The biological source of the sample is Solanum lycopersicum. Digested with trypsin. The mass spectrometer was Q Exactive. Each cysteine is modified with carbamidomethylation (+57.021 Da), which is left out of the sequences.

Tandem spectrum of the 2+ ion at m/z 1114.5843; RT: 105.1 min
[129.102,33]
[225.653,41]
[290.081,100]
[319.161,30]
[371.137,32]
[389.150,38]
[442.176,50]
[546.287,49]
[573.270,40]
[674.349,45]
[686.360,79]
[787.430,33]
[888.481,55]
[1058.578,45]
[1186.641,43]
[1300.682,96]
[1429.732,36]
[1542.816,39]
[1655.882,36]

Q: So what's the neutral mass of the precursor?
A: The calculation (m/z − 1.00728) × 2 returns 2227.154 Da.

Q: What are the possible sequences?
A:
* ECVALLLENGAAVTLQNLDGK [very strong]

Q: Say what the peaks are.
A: 290.081 -> b2, 1300.682 -> y13, 686.360 -> b6, 888.481 -> y8, 442.176 -> b4-H2O, 546.287 -> y5, 1058.578 -> y10, 674.349 -> y6, 1186.641 -> y12, 573.270 -> b5, 1542.816 -> y15, 389.150 -> b3, 1429.732 -> y14, 1655.882 -> y16, 129.102 -> y1-H2O, 787.430 -> y7, 371.137 -> b3-H2O, 319.161 -> y3

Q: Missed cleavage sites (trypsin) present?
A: No.

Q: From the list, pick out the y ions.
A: y3, y5, y6, y7, y8, y10, y12, y13, y14, y15 and y16.